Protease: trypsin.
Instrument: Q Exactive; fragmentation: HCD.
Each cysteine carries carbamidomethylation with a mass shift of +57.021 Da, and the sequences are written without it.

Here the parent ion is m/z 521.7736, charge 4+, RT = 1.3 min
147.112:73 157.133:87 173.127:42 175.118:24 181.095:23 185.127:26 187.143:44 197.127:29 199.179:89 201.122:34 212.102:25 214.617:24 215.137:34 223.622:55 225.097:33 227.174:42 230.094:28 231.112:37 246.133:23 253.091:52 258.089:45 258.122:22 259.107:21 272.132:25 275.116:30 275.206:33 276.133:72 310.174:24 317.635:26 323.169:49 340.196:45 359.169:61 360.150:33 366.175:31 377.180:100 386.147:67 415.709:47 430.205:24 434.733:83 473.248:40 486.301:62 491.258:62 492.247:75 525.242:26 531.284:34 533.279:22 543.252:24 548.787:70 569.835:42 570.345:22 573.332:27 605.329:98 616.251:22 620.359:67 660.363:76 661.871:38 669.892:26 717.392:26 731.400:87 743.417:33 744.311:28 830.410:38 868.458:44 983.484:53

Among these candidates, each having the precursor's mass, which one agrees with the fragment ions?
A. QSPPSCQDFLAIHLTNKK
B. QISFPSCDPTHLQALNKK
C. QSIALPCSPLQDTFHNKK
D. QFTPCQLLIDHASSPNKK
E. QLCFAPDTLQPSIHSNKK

D, that is, QFTPCQLLIDHASSPNKK. b and y ion matches: 2 for A, 2 for B, 3 for C, 15 for D and 2 for E.

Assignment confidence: high, 90%
Assignments:
147.112,y1 +K
275.206,y2 +K
486.301,y4 +PN
573.332,y5 +S
660.363,y6 +S
731.400,y7 +A
868.458,y8 +H
434.733,y8++
983.484,y9 +D
492.247,y9++
548.787,y10++ +I
605.329,y11++ +L
661.871,y12++ +L
276.133,b2 +QF
377.180,b3 +T
717.392,y13-NH3++
258.122,b2-H2O
259.107,b2-NH3
359.169,b3-H2O
360.150,b3-NH3
616.251,b5-H2O
744.311,b6-H2O
199.179,int(LL-CO)
212.102,int(PN)
225.097,int(DH-CO)
227.174,int(LL)
230.094,int(PC-CO)
253.091,int(DH)
258.089,int(PC)
340.196,int(PNK)
366.175,int(IDH)
386.147,int(PCQ)